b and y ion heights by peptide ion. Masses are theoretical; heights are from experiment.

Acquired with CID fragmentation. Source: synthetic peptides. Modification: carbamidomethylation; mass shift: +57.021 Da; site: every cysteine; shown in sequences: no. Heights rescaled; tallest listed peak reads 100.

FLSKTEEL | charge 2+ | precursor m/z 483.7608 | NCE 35
261.145;32 [y2] 261.160;32 [b2] 289.171;1 [b5^2+] 310.169;1 [y5^2+] 348.192;2 [b3]
353.685;1 [y6^2+] 353.692;1 [b6^2+] 390.187;1 [y3] 410.227;1 [y7^2+] 418.213;7 [b7^2+]
476.287;1 [b4] 491.235;1 [y4] 577.334;1 [b5] 619.330;3 [y5] 706.362;100 [y6]
706.377;100 [b6] 819.446;3 [y7] 835.420;16 [b7]

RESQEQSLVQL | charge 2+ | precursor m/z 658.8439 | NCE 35
260.160;24 [y2] 286.151;4 [b2] 359.229;16 [y3] 373.183;1 [b3] 423.191;4 [b7^2+]
472.313;7 [y4] 479.733;11 [b8^2+] 501.242;15 [b4] 529.267;54 [b9^2+] 559.345;7 [y5]
593.297;100 [b10^2+] 630.284;13 [b5] 687.404;2 [y6] 758.343;10 [b6] 816.446;2 [y7]
845.375;3 [b7] 944.505;2 [y8] 958.459;40 [b8] 1031.537;1 [y9] 1057.527;93 [b9]
1185.586;1 [b10]

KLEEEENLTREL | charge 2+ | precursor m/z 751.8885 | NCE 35
242.186;3 [b2] 261.145;1 [y2] 371.229;6 [b3] 373.214;1 [y6^2+] 417.246;5 [y3]
436.703;1 [b7^2+] 493.245;2 [b8^2+] 500.271;7 [b4] 502.256;2 [y8^2+] 518.293;14 [y4]
629.314;23 [b5] 631.299;7 [y10^2+] 631.377;7 [y5] 686.341;100 [b11^2+] 687.841;26 [y11^2+]
745.420;10 [y6] 758.357;3 [b6] 872.400;2 [b7] 874.463;12 [y7] 985.484;8 [b8]
1003.505;13 [y8] 1086.531;4 [b9] 1132.548;14 [y9] 1242.632;1 [b10] 1261.591;19 [y10]
1371.675;1 [b11] 1374.675;26 [y11]

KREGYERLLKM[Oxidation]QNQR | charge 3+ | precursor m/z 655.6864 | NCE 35
209.114;1 [y3^2+] 236.137;1 [b4^2+] 273.143;1 [y4^2+] 285.203;1 [b2] 303.178;1 [y2]
382.190;1 [b6^2+] 410.708;1 [y6^2+] 414.246;1 [b3] 417.220;1 [y3] 460.241;1 [b7^2+]
467.250;1 [y7^2+] 471.267;1 [b4] 516.783;1 [b8^2+] 545.279;1 [y4] 573.325;1 [b9^2+]
601.843;1 [y9^2+] 634.331;100 [b5] 637.372;3 [b10^2+] 666.364;1 [y10^2+] 692.314;1 [y5]
747.896;1 [y11^2+] 763.373;1 [b6] 774.919;1 [b12^2+] 776.407;1 [y12^2+] 820.409;1 [y6]
831.941;1 [b13^2+] 840.928;2 [y13^2+] 895.970;1 [b14^2+] 918.979;1 [y14^2+] 919.474;1 [b7]
933.493;1 [y7] 1032.558;1 [b8] 1046.578;1 [y8] 1145.643;1 [b9] 1331.721;1 [y10]

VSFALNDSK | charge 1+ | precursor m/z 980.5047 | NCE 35
334.176;12 [b3] 349.172;19 [y3] 405.213;24 [b4] 463.215;93 [y4] 518.297;39 [b5]
576.299;99 [y5] 632.340;21 [b6] 647.336;100 [y6] 747.367;79 [b7] 794.404;94 [y7]
834.399;21 [b8] 881.436;38 [y8]

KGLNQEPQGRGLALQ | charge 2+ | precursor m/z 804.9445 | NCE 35
260.160;2 [y2] 299.208;2 [b3] 331.198;1 [y3] 384.206;1 [b7^2+] 413.251;3 [b4]
444.282;1 [y4] 448.235;1 [b8^2+] 470.272;1 [y9^2+] 476.746;1 [b9^2+] 501.303;1 [y5]
541.309;3 [b5] 554.797;2 [b10^2+] 583.307;2 [b11^2+] 598.823;1 [y11^2+] 639.849;11 [b12^2+]
657.404;4 [y6] 670.352;22 [b6] 675.368;21 [b13^2+] 712.386;1 [y13^2+] 714.426;16 [y7]
731.910;52 [b14^2+] 740.897;8 [y14^2+] 767.405;1 [b7] 842.484;2 [y8] 895.463;5 [b8]
939.537;100 [y9] 952.485;1 [b9] 1068.580;17 [y10] 1108.586;6 [b10] 1165.607;2 [b11]
1196.638;7 [y11] 1278.691;3 [b12] 1310.681;8 [y12] 1349.728;3 [b13] 1423.765;1 [y13]
1462.812;3 [b14] 1480.787;8 [y14]

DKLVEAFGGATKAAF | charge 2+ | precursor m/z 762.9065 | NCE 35
237.123;1 [y2] 244.129;1 [b2] 308.160;1 [y3] 333.184;1 [y7^2+] 357.213;4 [b3]
402.219;1 [b7^2+] 435.229;1 [y9^2+] 436.255;3 [y4] 456.282;9 [b4] 459.240;1 [b9^2+]
494.759;1 [b10^2+] 535.269;1 [y11^2+] 537.303;4 [y5] 545.282;1 [b11^2+] 584.803;1 [y12^2+]
585.324;8 [b5] 608.340;3 [y6] 609.330;5 [b12^2+] 641.346;1 [y13^2+] 644.848;32 [b13^2+]
656.361;12 [b6] 665.362;6 [y7] 680.367;100 [b14^2+] 705.393;19 [y14^2+] 722.383;18 [y8]
803.430;17 [b7] 860.451;5 [b8] 869.452;14 [y9] 917.473;2 [b9] 940.489;15 [y10]
988.510;7 [b10] 1069.531;19 [y11] 1089.557;9 [b11] 1168.600;10 [y12] 1217.652;6 [b12]
1281.684;7 [y13] 1288.690;3 [b13] 1359.727;1 [b14] 1409.779;1 [y14]

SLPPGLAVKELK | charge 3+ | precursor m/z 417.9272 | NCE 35
147.113;1 [y1] 195.123;1 [y3^2+] 201.123;9 [b2] 259.171;1 [y4^2+] 260.197;1 [y2]
298.176;1 [b3] 308.705;1 [y5^2+] 344.224;1 [y6^2+] 389.239;1 [y3] 429.276;1 [y8^2+]
432.271;1 [b9^2+] 452.250;1 [b5] 477.803;1 [y9^2+] 496.792;1 [b10^2+] 517.334;1 [y4]
526.329;100 [y10^2+] 553.334;1 [b11^2+] 565.334;1 [b6] 582.871;1 [y11^2+] 616.403;1 [y5]
636.372;1 [b7] 687.440;1 [y6] 735.440;1 [b8] 857.545;1 [y8] 954.598;1 [y9]

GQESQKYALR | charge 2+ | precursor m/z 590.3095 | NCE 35
175.119;11 [y1] 186.087;16 [b2] 288.203;12 [y2] 315.130;18 [b3] 359.240;52 [y3]
389.732;2 [y6^2+] 402.162;5 [b4] 411.193;1 [b7^2+] 433.248;24 [y7^2+] 446.712;1 [b8^2+]
497.769;67 [y8^2+] 503.254;1 [b9^2+] 522.303;100 [y4] 530.221;9 [b5] 561.799;8 [y9^2+]
650.398;54 [y5] 658.315;6 [b6] 778.457;35 [y6] 821.379;26 [b7] 865.489;87 [y7]
892.416;12 [b8] 994.532;66 [y8] 1005.500;24 [b9]

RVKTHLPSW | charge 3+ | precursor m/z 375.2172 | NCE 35
205.097;20 [y1] 243.163;1 [b4^2+] 256.177;1 [b2] 292.129;4 [y2] 311.693;6 [b5^2+]
320.166;1 [y5^2+] 368.235;25 [b6^2+] 384.272;1 [b3] 389.182;7 [y3] 416.761;11 [b7^2+]
434.737;1 [y7^2+] 460.277;100 [b8^2+] 484.272;1 [y8^2+] 485.319;1 [b4] 502.266;1 [y4]
622.378;1 [b5] 639.325;1 [y5] 735.462;2 [b6] 740.373;1 [y6] 832.515;1 [b7]
868.468;1 [y7] 919.547;1 [b8]

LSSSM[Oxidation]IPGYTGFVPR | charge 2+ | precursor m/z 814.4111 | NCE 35
272.172;4 [y2] 288.155;1 [b3] 371.240;3 [y3] 375.187;1 [b4] 518.309;1 [y4]
522.223;4 [b5] 575.330;5 [y5] 627.321;1 [y11^2+] 635.307;18 [b6] 670.837;1 [y12^2+]
676.378;8 [y6] 714.353;3 [y13^2+] 732.360;1 [b7] 757.869;1 [y14^2+] 789.381;1 [b8]
839.441;2 [y7] 896.462;3 [y8] 952.444;4 [b9] 993.515;100 [y9] 1053.492;3 [b10]
1106.599;8 [y10] 1110.514;1 [b11] 1253.635;2 [y11] 1257.582;4 [b12] 1340.667;1 [y12]
1356.650;10 [b13] 1427.699;1 [y13] 1453.703;1 [b14] 1514.731;1 [y14]

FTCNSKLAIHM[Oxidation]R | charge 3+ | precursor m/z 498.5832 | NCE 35
175.119;4 [y1] 230.110;3 [y3^2+] 249.123;9 [b2] 286.652;4 [y4^2+] 322.154;7 [y2]
322.171;7 [y5^2+] 369.666;2 [b6^2+] 378.713;5 [y6^2+] 409.154;2 [b3] 426.208;3 [b7^2+]
442.760;4 [y7^2+] 459.213;20 [y3] 486.276;38 [y8^2+] 518.268;3 [b9^2+] 523.197;2 [b4]
543.298;15 [y9^2+] 572.297;13 [y4] 586.798;6 [b10^2+] 610.229;15 [b5] 623.313;100 [y10^2+]
643.334;11 [y5] 660.315;6 [b11^2+] 673.837;44 [y11^2+] 738.324;2 [b6] 756.419;3 [y6]
851.408;3 [b7] 884.513;1 [y7] 922.445;5 [b8] 971.545;1 [y8] 1035.529;2 [b9]
1085.588;1 [y9] 1172.588;1 [b10]

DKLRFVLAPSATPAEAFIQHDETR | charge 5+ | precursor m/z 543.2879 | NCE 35
175.119;1 [y1] 179.110;1 [b3^2+] 203.108;1 [y3^2+] 244.129;1 [b2] 257.161;1 [b4^2+]
260.622;1 [y4^2+] 262.456;1 [y6^3+] 276.167;2 [y2] 291.517;1 [b7^3+] 300.151;1 [y7^3+]
315.196;1 [b8^3+] 329.151;1 [y5^2+] 330.695;1 [b5^2+] 347.547;1 [b9^3+] 357.213;1 [b3]
376.557;1 [b10^3+] 380.229;1 [b6^2+] 393.180;1 [y6^2+] 405.209;1 [y3] 415.867;1 [y10^3+]
436.771;1 [b7^2+] 439.546;1 [y11^3+] 466.270;2 [b13^3+] 472.290;100 [b8^2+] 489.949;3 [b14^3+]
505.579;4 [y13^3+] 513.314;4 [b4] 520.236;2 [y4] 520.816;2 [b9^2+] 529.258;1 [y14^3+]
532.963;4 [b15^3+] 558.775;5 [y9^2+] 564.332;2 [b10^2+] 590.620;4 [y16^3+] 599.851;19 [b11^2+]
605.665;2 [b17^3+] 614.299;4 [y17^3+] 623.297;14 [y10^2+] 643.359;2 [b18^3+] 650.375;24 [b12^2+]
657.295;3 [y5] 658.815;10 [y11^2+] 660.383;1 [b5] 685.016;1 [y19^3+] 686.046;1 [b19^3+]
707.341;35 [y12^2+] 734.039;1 [y20^3+] 734.420;1 [b14^2+] 757.865;1 [y13^2+] 759.451;1 [b6]
785.354;1 [y6] 786.073;1 [y21^3+] 793.384;1 [y14^2+] 798.941;1 [b15^2+] 834.459;1 [b16^2+]
846.771;1 [b23^3+] 866.466;1 [y23^3+] 872.535;1 [b7] 885.426;1 [y16^2+] 898.438;1 [y7]
907.994;1 [b17^2+] 943.572;1 [b8] 964.536;1 [b18^2+] 977.487;1 [y18^2+] 1028.565;1 [b19^2+]
1040.625;1 [b9] 1045.506;1 [y8] 1100.555;1 [y20^2+] 1116.543;1 [y9] 1127.657;1 [b10]
1178.606;1 [y21^2+] 1198.694;1 [b11] 1245.586;1 [y10] 1299.742;1 [b12]